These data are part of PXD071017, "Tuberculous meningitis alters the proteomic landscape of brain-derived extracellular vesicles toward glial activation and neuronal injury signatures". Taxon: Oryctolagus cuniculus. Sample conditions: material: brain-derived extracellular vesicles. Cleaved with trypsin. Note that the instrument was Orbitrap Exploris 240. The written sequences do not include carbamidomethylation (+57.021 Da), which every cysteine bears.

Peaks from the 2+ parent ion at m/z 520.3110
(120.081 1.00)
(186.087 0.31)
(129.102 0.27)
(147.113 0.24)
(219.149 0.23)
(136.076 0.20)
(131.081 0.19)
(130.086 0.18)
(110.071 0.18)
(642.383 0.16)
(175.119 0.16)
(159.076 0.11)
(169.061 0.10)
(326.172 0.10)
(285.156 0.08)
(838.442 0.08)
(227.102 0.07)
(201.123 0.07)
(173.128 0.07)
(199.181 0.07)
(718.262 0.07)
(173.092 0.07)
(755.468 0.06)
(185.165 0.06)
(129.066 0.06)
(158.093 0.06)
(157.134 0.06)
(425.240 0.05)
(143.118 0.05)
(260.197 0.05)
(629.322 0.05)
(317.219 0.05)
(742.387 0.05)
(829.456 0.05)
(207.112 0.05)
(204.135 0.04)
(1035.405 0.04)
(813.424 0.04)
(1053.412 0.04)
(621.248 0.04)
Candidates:
- GQVLPEVVAK - very high
Modifications: none
Formula: C47H82N12O14
Precursor mass error: +0.1 ppm
Protein match: 10-formyltetrahydrofolate dehydrogenase (ALDH1L1, G1T8P1)
Protein positions: 68-77
Residues whose order the peaks leave open: G1-Q2, P5-V7, V8-A9
Ions assigned:
147.113 y1+
317.219 y3+
642.383 y6+
755.468 y7+
186.087 b2+
285.156 b3+
129.102 y1-H2O+
130.086 y1-NH3+
201.123 y2-NH3+
169.061 b2-NH3+
158.093 a2+
326.172 PEV internal
425.240 PEVV internal